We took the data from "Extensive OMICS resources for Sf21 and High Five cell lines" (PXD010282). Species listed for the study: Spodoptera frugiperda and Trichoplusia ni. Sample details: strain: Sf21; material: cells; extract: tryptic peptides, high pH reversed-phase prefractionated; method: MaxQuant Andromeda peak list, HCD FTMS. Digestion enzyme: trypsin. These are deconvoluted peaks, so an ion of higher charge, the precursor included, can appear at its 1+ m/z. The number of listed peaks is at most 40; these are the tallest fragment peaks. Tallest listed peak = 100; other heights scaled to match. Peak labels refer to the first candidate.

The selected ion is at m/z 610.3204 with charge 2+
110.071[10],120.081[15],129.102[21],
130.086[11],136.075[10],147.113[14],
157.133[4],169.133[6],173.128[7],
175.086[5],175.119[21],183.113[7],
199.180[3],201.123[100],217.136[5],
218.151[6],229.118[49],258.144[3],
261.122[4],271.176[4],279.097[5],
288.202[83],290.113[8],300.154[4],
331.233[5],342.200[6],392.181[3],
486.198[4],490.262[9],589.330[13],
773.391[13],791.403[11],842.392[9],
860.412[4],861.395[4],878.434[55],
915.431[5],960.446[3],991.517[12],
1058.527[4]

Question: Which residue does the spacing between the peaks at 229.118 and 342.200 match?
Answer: The separation is 113.082, consistent with leucine or isoleucine (L/I) at residue mass 113.084.

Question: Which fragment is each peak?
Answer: a2 = 201.123; y2 = 288.202; y7 = 878.434; b2 = 229.118; y1 = 175.119; y6-H2O = 773.391; y5 = 589.330; y8 = 991.517; y6 = 791.403; y4 = 490.262; int SW(ox) = 290.113; b3 = 342.200; y2-NH3 = 271.176

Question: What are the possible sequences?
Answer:
- DLISW(ox)VSDIR | 90%

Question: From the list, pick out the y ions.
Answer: y1, y2, y4, y5, y6, y7 and y8.

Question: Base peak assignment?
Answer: The peak at m/z 201.123 is the ion a2, which here means the first 2 residues (DL), charge 1+, minus CO.

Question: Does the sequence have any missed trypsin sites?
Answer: Zero.

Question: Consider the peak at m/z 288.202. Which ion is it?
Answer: The identity of the m/z 288.202 peak is y2: the last 2 residues (IR), charge 1+.